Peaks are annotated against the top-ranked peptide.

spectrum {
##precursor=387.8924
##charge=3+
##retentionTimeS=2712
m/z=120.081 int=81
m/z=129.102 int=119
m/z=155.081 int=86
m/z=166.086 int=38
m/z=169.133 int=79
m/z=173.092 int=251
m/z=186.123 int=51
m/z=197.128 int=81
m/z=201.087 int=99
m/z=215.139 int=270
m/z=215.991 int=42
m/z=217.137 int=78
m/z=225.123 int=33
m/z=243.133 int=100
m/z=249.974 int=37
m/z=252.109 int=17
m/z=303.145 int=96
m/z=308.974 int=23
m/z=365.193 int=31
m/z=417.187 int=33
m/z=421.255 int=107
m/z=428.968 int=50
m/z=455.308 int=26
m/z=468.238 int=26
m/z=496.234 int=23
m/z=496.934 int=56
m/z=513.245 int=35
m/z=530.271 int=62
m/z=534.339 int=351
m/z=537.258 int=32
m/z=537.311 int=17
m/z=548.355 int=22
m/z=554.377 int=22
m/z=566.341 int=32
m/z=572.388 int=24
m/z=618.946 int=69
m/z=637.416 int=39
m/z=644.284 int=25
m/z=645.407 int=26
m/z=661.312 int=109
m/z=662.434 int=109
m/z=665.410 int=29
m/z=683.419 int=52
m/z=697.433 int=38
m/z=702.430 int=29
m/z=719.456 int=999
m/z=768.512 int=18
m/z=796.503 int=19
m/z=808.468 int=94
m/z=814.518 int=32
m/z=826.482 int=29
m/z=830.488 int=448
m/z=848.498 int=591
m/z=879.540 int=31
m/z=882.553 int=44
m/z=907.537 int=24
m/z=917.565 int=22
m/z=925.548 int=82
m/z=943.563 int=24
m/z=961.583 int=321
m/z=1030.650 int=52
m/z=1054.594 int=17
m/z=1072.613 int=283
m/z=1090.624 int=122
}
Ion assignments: 166.086: y1 +F, 421.255: y3 +RV, 534.339: y4 +L, 662.434: y5 +K, 719.456: y6 +G, 848.498: y7 +E, 961.583: y8 +L, 1090.624: y9 +E, 201.087: b2 +AE, 645.407: y5-NH3, 702.430: y6-NH3, 830.488: y7-H2O, 943.563: y8-H2O, 1072.613: y9-H2O, 173.092: a2, 186.123: int. GK, 215.139: int. EL-CO, 225.123: int. EL-H2O, 243.133: int. EL, 455.308: int. GKLR, 120.081: immonium F
Sequence: AELEGKLRVF
Confidence: very high
Modified residues: none | Calculated mass: 1160.6554 Da | Precursor mass error: +0.0 ppm | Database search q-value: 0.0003 | Residues the ladder does not order: R8-V9

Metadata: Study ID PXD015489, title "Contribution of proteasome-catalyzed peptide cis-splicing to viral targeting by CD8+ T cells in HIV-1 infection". Species: Homo sapiens. Measurement was carried out with no protease digestion. Instrument of acquisition: Orbitrap Fusion Lumos.